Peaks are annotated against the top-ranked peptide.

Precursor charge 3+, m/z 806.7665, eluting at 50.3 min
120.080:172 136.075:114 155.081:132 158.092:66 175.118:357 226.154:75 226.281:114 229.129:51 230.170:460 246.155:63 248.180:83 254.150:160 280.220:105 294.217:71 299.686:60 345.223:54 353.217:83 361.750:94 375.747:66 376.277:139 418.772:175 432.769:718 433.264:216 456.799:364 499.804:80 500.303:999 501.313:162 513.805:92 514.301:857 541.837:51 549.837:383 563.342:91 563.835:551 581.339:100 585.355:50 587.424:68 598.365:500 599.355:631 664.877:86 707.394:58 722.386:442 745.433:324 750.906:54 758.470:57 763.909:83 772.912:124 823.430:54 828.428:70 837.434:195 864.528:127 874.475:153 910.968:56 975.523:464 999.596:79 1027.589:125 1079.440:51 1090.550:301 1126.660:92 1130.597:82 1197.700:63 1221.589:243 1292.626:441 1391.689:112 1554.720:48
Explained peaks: y1 175.118, y2 246.155, y3 345.223, y5 501.313, y6 598.365, y6^2 299.686, y7 745.433, y8 874.475, y9 975.523, y10 1090.550, y11 1221.589, y12 1292.626, y13 1391.689, b1 587.424, b1^2 294.217, b2^2 375.747, b3 864.528, b3^2 432.769, b4 1027.589, b4^2 514.301, b5 1126.660, b5^2 563.835, b6 1197.700, b6^2 599.355, b7^2 664.877, b8^2 722.386, b9^2 772.912, b10^2 837.434, b11^2 910.968, y1-NH3 158.092, y2-NH3 229.129, y6-NH3 581.339, b9-H2O^2 763.909, b10-H2O^2 828.428, a4 999.596, internal PG 155.081, internal PGV 254.150, internal PGVV 353.217, immonium F 120.080, immonium Y 136.075, intact tag 230.170
Matches: {"(tmt)-K(tmt)YNYVAMDTEFPGVVAR": "99%"}
Formula: C105[13C]8H174N24[15N]2O30S
Theoretical neutral mass: 2417.2819 Da
Precursor error: -1.7 ppm
Precursor neutral mass: 2417.278 Da
Stretches of unproven order: G13-V14

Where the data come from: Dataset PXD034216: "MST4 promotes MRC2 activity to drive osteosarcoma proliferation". The biological source of the sample is Homo sapiens. Sample details: strain: SaOS-2; material: osteosarcoma cells; tmt mix: MST4 overexpression and empty vector control, three replicates each. Proteins were cut into peptides with trypsin. Instrument used: Orbitrap Fusion. Fragmentation used: HCD.